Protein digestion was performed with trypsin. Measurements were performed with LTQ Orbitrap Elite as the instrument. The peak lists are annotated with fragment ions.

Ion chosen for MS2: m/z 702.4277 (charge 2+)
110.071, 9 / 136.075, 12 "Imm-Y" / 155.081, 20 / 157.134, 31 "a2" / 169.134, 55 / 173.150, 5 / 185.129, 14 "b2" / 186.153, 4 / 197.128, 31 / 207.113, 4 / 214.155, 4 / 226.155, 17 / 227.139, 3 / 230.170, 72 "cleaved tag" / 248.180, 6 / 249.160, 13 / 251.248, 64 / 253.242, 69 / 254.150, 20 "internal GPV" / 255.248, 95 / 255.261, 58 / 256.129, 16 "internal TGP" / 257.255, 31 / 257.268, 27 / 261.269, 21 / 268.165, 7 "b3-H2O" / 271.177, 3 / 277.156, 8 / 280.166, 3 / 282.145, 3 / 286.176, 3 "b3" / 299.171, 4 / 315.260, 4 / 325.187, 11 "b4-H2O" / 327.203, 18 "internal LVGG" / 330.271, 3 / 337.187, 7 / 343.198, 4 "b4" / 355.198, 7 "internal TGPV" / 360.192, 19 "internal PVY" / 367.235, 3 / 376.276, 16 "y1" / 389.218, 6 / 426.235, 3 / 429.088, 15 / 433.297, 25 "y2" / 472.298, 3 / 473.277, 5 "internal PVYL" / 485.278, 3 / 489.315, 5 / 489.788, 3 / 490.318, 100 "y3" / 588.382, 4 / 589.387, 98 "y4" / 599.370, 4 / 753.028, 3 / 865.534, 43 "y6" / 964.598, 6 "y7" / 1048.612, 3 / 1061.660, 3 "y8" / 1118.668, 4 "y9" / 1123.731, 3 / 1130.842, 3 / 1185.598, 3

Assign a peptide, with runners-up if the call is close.
#1 ALTGPVYLVGGK[+229.1629] [0.99]

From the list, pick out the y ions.
y1, y2, y3, y4, y6, y7, y8 and y9.

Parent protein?
Glutathione S-transferase (A0A3Q2GP25), residues 137 to 148.